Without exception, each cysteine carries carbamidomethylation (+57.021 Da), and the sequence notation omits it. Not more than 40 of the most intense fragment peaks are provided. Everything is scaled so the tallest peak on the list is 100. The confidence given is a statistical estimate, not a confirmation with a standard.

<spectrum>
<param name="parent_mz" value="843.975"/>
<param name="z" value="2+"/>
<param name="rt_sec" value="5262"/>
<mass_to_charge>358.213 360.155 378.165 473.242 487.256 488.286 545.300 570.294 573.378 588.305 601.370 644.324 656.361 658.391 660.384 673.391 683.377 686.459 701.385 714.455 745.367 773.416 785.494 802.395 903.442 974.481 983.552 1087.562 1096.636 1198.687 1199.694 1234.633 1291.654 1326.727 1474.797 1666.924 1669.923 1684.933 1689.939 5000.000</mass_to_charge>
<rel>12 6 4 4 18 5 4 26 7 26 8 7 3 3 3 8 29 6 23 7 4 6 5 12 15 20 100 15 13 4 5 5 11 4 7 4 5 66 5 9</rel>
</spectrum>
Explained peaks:
  487.256 y10(2+)
  601.370 b6
  714.455 b7
  785.494 b8
  1198.687 b13
  573.378 a6
  686.459 a7
  1199.694 b13 isotope
Best hit: LGILGFLATGTGPNDIK, probability 0.75 or LVQETEKVSKQLER, probability 0.10
More than one sequence is compatible with the scan.
Measured neutral mass: 1685.935 Da

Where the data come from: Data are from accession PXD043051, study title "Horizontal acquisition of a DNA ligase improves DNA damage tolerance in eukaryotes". This sample is of Adineta vaga origin. Sample details: material: whole animal soluble protein extract. Peptides were generated by digestion with trypsin. These spectra were measured on timsTOF Pro.